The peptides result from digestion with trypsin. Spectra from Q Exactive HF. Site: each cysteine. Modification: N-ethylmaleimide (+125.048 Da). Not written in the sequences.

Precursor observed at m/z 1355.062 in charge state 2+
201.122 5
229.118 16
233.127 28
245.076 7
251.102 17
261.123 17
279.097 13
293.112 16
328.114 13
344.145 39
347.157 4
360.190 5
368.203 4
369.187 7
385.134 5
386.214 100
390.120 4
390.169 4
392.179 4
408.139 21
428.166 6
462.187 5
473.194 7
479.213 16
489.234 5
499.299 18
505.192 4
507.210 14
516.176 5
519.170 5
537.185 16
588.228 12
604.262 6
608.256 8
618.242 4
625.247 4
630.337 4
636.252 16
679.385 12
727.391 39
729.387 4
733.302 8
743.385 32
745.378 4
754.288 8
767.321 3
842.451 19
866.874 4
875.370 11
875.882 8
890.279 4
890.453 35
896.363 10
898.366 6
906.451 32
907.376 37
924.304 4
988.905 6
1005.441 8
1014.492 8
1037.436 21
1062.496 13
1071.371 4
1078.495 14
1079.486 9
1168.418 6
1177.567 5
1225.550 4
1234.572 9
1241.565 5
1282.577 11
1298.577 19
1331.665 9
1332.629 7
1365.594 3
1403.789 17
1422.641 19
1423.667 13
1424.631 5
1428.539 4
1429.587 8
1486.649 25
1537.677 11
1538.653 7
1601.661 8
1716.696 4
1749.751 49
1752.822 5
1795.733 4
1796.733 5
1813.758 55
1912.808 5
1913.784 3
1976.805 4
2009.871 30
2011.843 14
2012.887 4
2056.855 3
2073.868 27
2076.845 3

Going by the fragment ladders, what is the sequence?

The precursor ion (m/z 1355.062, charge 2+) has a neutral mass of 2708.109 Da.

Start at 19.018 (water plus a proton) and follow the y series from the C-terminus:
y(n) 386.214: +367.196 = a stretch that the mass alone does not identify
y(n) 499.299: +113.085 = L/I
y(n) 630.337: +131.038 = M
y(n) 727.391: +97.054 = P
y(n) 890.453: +163.062 = Y
y(n) 1062.496: +172.043 = a gap, perhaps D + G
y(n) 1225.550: +163.054 = Y
y(n) 1282.577: +57.027 = G
y(n) 1486.649: +204.072 = a gap, perhaps F + G, or G + M(+15.99)
y(n) 1601.661: +115.012 = D
y(n) 1716.696: +115.035 = D
y(n) 1813.758: +97.062 = P
y(n) 1976.805: +163.047 = Y
y(n) 2073.868: +97.063 = P
Difference between MH+ and the last y ion: 635.25 = a stretch that the mass alone does not identify

In the b series, reading runs from the N-terminus and begins at a proton (1.007):
b2 229.118: +228.111 = a gap, perhaps D + L/I, or E + V, or M + P
b3 344.145: +115.027 = D
b4 507.210: +163.065 = Y
b5 636.252: +129.042 = E
b6 733.302: +97.050 = P
b7 896.363: +163.061 = Y

That gives [gap 228.111]DYEPYPDD[gap 204.072]GY[gap 172.043]YPML[gap 367.196]; these steps do not settle the rest. L = Leu or Ile.

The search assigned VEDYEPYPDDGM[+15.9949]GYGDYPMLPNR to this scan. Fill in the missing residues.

228.111 Da is VE, whose residues add up to 228.111.
204.072 Da is GM[+15.9949], whose residues add up to 204.057.
172.043 Da is GD, whose residues add up to 172.048.
367.196 Da is PNR, whose residues add up to 367.197.
Total: 2708.105 Da calculated, 2708.109 Da from the precursor.

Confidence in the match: 90%
Alternative assignments: VEDYEPYPDDGMGYGDYPM[+15.9949]LPNR (confidence 10%)
Fragment matches, taking the likeliest candidate: y3 = 386.214, y16 = 1813.758, y16-CH4SO = 1749.751, y6 = 727.391, b3 = 344.145, y16^2 = 907.376, y7 = 890.453, y18-CH4SO = 2009.871, PY-CO internal = 233.127, y18 = 2073.868, y13 = 1486.649, EDY internal = 408.139, y18^2 = 1037.436, y13-CH4SO = 1422.641, y4 = 499.299, PY internal = 261.123, DY-CO internal = 251.102, b2 = 229.118, YE internal = 293.112, b5 = 636.252, a4 = 479.213, EDYE internal = 537.185, b4 = 507.210, PDD internal = 328.114, DY internal = 279.097, y9 = 1062.496, PYPDD internal = 588.228, y14-CH4SO = 1537.677, y11 = 1282.577, b7 = 896.363, y14 = 1601.661, a5 = 608.256, b6 = 733.302, y18-CH4SO^2 = 1005.441, ED internal = 245.076, y3-NH3 = 369.187, y17^2 = 988.905, y16-H2O^2 = 898.366, a2 = 201.122, y16-NH3 = 1796.733, y17-CH4SO = 1912.808, PDDG internal = 385.134, y15 = 1716.696, y17 = 1976.805, b5-H2O = 618.242, DYEP internal = 505.192, y3-H2O = 368.203, y16-H2O = 1795.733, y10 = 1225.550, y5 = 630.337, y18-NH3 = 2056.855